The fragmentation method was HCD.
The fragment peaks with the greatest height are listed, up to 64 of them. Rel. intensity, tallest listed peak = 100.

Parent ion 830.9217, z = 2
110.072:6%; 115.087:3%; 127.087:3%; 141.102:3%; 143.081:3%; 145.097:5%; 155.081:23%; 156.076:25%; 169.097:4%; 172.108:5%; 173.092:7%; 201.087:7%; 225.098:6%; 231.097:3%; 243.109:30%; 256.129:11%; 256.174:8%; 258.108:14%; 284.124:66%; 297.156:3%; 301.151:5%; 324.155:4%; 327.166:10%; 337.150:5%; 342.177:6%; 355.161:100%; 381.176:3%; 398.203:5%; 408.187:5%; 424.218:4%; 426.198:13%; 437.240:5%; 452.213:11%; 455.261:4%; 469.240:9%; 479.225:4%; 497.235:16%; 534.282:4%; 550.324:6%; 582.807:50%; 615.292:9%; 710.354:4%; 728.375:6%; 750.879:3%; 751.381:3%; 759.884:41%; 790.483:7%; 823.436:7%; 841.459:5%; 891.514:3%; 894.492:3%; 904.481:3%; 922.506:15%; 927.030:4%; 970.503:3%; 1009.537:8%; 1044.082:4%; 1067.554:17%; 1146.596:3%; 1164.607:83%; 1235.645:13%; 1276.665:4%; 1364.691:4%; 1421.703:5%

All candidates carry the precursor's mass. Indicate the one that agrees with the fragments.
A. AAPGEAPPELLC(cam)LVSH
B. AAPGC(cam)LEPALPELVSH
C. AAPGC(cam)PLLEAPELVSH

(A)
Counting the matched b and y ions gives 20 for A, 9 for B and 9 for C.

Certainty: 99%
Marked peaks: 110.07 immonium H | 115.09 a_2+ | 127.09 internal PG-CO | 141.10 internal AP-CO | 143.08 b_2+ | 155.08 internal PG | 156.08 y_1+ | 169.10 internal AP | 173.09 internal EA-CO | 201.09 internal EA | 225.10 y_2-H2O+ | 243.11 y_2+ | 258.11 internal GEA | 284.12 internal PGE | 297.16 b_4+ | 324.16 internal PPE | 342.18 y_3+ | 355.16 internal APGE | 398.20 a_5+ | 408.19 b_5-H2O+ | 426.20 b_5+ | 437.24 internal PPEL | 452.21 internal PGEAP | 455.26 y_4+ | 469.24 a_6+ | 479.23 b_6-H2O+ | 497.24 b_6+ | 534.28 y_9++ | 550.32 internal PPELL | 582.81 y_10++ | 615.29 y_5+ | 710.35 internal PPELLC(cam) | 728.38 y_6+ | 750.88 y_14-H2O++ | 751.38 y_14-H2O++ isotope | 759.88 y_14++ | 841.46 y_7+ | 970.50 y_8+ | 1067.55 y_9+ | 1146.60 y_10-H2O+ | 1164.61 y_10+ | 1235.65 y_11+ | 1364.69 y_12+ | 1421.70 y_13+